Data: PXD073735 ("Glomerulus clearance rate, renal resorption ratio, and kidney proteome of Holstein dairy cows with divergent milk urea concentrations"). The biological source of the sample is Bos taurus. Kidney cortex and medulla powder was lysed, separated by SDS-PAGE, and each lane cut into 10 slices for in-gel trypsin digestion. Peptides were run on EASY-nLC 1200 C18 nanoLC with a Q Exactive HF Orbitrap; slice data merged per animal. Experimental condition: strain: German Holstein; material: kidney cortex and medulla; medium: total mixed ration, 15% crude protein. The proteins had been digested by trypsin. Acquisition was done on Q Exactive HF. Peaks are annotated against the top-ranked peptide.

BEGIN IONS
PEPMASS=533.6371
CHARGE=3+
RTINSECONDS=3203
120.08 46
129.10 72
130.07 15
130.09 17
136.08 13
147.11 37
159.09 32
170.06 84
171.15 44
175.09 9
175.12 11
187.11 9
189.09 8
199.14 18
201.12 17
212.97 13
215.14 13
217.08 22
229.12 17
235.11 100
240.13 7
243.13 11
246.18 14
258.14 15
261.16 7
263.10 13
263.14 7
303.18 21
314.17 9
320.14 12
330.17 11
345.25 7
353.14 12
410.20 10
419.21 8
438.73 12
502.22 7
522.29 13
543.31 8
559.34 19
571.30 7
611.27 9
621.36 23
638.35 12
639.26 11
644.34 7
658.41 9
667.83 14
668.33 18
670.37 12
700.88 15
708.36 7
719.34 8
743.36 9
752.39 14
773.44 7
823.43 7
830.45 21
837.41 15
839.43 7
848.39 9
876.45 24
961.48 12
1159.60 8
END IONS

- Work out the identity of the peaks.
  147.11: y1+
246.18: y2+
345.25: y3+
559.34: y5+
658.41: y6+
773.44: y7+
644.34: y12++
700.88: y13++
199.14: b2+
670.37: b6+
129.10: y1-H2O+
130.09: y1-NH3+
171.15: a2+
314.17: int(VDV)

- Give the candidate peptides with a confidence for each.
  VVLKDDVGDVDVVVK
Estimated confidence: 99%